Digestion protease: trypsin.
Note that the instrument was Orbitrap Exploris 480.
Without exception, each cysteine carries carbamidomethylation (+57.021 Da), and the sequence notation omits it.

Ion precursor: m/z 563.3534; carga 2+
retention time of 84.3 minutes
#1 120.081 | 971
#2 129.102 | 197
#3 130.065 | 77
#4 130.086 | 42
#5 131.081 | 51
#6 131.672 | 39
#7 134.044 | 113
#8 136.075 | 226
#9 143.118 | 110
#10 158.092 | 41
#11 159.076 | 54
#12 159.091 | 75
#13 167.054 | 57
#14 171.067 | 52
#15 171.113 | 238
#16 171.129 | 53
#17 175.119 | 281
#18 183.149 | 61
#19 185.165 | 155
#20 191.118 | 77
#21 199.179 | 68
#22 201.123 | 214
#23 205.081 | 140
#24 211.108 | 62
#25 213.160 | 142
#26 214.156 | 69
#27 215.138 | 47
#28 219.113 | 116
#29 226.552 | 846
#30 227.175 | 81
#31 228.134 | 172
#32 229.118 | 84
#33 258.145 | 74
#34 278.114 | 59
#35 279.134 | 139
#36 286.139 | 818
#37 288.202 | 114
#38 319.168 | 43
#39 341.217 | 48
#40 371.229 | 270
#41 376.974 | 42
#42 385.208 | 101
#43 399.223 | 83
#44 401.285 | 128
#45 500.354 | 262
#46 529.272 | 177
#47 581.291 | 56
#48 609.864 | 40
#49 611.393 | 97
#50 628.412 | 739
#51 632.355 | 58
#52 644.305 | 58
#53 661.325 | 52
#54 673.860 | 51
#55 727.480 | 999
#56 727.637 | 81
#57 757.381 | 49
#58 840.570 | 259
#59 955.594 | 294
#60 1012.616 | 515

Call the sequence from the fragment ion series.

The precursor appears at m/z 563.3534 with charge 2+; its neutral mass is 1124.692 Da.

y series, read from the C-terminus, beginning at water plus a proton (19.018):
y1 175.119: +156.101 = R
y2 288.202: +113.083 = L/I
y3 401.285: +113.083 = L/I
y4 500.354: +99.069 = V
y5 628.412: +128.058 = Q
y6 727.480: +99.068 = V
y7 840.570: +113.090 = L/I
y8 955.594: +115.024 = D
y9 1012.616: +57.022 = G
Last y ion to MH+: 113.08 = L/I

Starting from a proton (1.007), the b series reads from the N-terminus:
b2 171.113: +170.106 = a gap (could be A + V, or G + L/I, in either order)
b3 286.139: +115.026 = D
b4 399.223: +113.084 = L/I

The match is LGDIVQVLIR (calculated mass 1124.692 Da). The ladders do not distinguish L from I.

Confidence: very strong
Peak assignments:
* 143.118 = a2
* 158.092 = y1-NH3
* 171.113 = b2
* 175.119 = y1
* 185.165 = internal-IV-CO
* 199.179 = internal-LI-CO
* 201.123 = internal-DI-CO
* 213.160 = internal-IV
* 227.175 = internal-LI
* 228.134 = internal-VQ
* 229.118 = internal-DI
* 258.145 = a3
* 286.139 = b3
* 288.202 = y2
* 341.217 = internal-IVQ
* 371.229 = a4
* 385.208 = internal-GDIV
* 399.223 = b4
* 401.285 = y3
* 500.354 = y4
* 611.393 = y5-NH3
* 628.412 = y5
* 727.480 = y6
* 840.570 = y7
* 955.594 = y8
* 1012.616 = y9